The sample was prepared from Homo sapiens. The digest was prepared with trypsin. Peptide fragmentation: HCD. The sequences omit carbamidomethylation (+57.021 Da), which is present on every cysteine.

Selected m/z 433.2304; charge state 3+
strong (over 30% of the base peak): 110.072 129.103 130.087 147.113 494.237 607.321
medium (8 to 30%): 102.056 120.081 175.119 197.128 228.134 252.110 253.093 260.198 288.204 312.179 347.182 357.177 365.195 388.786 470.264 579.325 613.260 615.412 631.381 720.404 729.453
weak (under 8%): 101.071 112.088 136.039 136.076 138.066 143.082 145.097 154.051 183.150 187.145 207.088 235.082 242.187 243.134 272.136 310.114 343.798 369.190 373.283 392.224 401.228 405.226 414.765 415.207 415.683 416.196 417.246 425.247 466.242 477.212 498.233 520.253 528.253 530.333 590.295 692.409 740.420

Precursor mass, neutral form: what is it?
1296.669 Da, where the mass equals 3 times (m/z − 1.00728).

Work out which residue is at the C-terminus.
K, that is, lysine.

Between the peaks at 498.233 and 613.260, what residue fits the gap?
It works out to 115.027, which fits aspartate (D) (residue mass 115.027).

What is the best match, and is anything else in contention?
1. RDPEDPSAVALK (confidence 0.99)

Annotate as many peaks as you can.
imm(E) 102.056, imm(R-NH3) 112.088, y1-H2O 129.103, y1-NH3 130.087, y1 147.113, y2-H2O 242.187, y2 260.198, b2 272.136, b3 369.190, b4 498.233, b5 613.260
Likely co-fragmented peptide: HNLEIIK (2+, m/z 433.76): b2 252.110, b3 365.195, y3 373.283, b4 494.237, b5 607.321, y5 615.412, b6 720.404, y6 729.453